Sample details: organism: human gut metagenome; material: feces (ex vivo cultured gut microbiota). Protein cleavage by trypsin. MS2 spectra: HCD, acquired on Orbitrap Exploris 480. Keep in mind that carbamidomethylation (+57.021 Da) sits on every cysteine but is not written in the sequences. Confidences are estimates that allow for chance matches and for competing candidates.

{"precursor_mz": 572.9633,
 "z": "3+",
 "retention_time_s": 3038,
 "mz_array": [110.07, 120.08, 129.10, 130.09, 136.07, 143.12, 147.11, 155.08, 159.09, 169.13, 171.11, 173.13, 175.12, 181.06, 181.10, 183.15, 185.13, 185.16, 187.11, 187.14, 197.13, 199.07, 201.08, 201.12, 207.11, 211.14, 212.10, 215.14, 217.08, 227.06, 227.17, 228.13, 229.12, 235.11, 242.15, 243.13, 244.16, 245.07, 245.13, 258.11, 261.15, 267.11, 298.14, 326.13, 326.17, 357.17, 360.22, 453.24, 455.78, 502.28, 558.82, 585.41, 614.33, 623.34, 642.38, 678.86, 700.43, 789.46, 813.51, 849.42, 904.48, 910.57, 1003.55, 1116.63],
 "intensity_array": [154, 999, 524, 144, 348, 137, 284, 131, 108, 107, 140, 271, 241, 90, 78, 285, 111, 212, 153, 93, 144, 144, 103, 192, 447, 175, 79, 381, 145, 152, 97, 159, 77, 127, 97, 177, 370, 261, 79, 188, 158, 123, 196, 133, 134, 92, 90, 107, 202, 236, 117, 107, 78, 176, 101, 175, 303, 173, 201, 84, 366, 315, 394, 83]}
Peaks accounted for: imm. F (120.08) | y1-H2O (129.10) | y1-NH3 (130.09) | y1 (147.11) | y3^2 (187.11) | a2 (217.08) | b2-H2O (227.06) | y2 (244.16) | b2 (245.07) | b3-H2O (326.13) | internal-VQE (357.17) | y8^2 (502.28) | y9^2 (558.82) | y10-H2O^2 (614.33) | y10^2 (623.34) | y5 (642.38) | y11-NH3^2 (678.86) | y6 (789.46) | y7 (904.48) | y8 (1003.55) | y9 (1116.63)
Proposed peptide: EDVQEIVDFLREPK
Certainty: 99%
Chemical formula: C76H121N19O26; Monoisotopic mass: 1715.8730 Da; Error: -2.9 ppm; Bond coverage: 10 of 13; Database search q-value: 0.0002; Residues the ladder does not order: E1-D2, V3-Q4, L10-R11